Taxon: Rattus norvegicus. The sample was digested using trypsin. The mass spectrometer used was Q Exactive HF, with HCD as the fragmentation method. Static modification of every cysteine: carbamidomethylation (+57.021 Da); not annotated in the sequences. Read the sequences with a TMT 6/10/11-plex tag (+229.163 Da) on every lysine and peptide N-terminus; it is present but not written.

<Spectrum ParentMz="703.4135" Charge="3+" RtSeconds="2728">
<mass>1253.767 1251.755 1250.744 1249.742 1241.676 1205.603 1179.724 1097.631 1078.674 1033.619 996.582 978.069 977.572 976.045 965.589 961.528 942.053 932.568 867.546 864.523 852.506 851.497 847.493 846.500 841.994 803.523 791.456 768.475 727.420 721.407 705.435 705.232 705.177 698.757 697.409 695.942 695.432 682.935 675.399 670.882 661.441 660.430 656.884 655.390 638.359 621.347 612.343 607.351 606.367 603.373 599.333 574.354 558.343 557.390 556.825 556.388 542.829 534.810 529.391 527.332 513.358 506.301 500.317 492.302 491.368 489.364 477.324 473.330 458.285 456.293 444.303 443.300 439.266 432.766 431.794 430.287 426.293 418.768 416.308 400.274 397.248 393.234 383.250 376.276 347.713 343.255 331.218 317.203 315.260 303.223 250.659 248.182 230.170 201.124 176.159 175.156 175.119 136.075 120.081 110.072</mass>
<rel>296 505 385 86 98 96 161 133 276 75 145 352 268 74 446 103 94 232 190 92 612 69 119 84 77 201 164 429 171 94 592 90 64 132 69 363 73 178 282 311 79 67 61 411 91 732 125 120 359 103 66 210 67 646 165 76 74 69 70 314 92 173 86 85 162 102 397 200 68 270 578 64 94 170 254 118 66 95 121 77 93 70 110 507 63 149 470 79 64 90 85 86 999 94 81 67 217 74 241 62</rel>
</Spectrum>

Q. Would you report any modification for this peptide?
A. Negative.

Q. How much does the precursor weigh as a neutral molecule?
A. The value is 2107.219 Da, the product of (m/z − 1.00728) and 3.

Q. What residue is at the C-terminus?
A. Residue: arginine (R).

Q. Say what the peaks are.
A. [(175.12, "y_1 +R"), (456.29, "y_4 +PAI"), (527.33, "y_5 +A"), (655.39, "y_6 +Q"), (768.48, "y_7 +L"), (867.55, "y_8 +V"), (996.58, "y_9 +E"), (1097.63, "y_10 +T"), (500.32, "b_2 +RN"), (250.66, "b_2++"), (347.71, "b_4++ +PP"), (397.25, "b_5++ +V"), (864.52, "b_6 +A"), (432.77, "b_6++"), (506.30, "b_7++ +F"), (556.83, "b_8++ +T"), (1241.68, "b_9 +E"), (621.35, "b_9++"), (670.88, "b_10++ +V"), (727.42, "b_11++ +L"), (791.46, "b_12++ +Q"), (439.27, "y_4-NH3"), (638.36, "y_6-NH3"), (847.49, "b_6-NH3"), (612.34, "b_9-H2O++"), (697.41, "p-H2O+++"), (120.08, "imm. F"), (230.17, "whole tag")]

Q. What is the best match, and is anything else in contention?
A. RNPPVAFTEVLQAPAIR
Probability correct: 0.99

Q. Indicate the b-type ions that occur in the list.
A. b2, b4, b5, b6, b7, b8, b9, b10, b11 and b12.